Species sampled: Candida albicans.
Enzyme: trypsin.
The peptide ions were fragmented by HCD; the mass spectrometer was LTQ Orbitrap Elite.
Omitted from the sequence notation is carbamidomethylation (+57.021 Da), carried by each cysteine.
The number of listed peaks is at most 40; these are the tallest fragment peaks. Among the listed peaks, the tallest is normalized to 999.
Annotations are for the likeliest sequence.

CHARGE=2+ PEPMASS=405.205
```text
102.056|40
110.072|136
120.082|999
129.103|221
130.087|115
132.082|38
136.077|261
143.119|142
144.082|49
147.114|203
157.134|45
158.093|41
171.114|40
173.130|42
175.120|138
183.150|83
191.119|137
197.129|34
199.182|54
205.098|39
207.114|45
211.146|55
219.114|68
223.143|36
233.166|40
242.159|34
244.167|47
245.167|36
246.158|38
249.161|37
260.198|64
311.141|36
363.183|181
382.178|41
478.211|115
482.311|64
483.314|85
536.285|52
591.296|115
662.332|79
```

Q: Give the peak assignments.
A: imm. F 120.082 | y1-NH3 158.093 | y1 175.120 | a2 191.119 | b2 219.114 | y3 363.183 | y4 478.211 | y5 591.296 | y6 662.332

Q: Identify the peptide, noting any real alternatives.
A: FAIDMGR, near certain, 98%

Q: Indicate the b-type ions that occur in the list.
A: b2.

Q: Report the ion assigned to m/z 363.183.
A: At m/z 363.183 the ion is y3, which denotes the last 3 residues (MGR), charge 1+.

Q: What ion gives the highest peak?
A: What appears at m/z 120.082 is imm. F, namely the immonium ion of phenylalanine.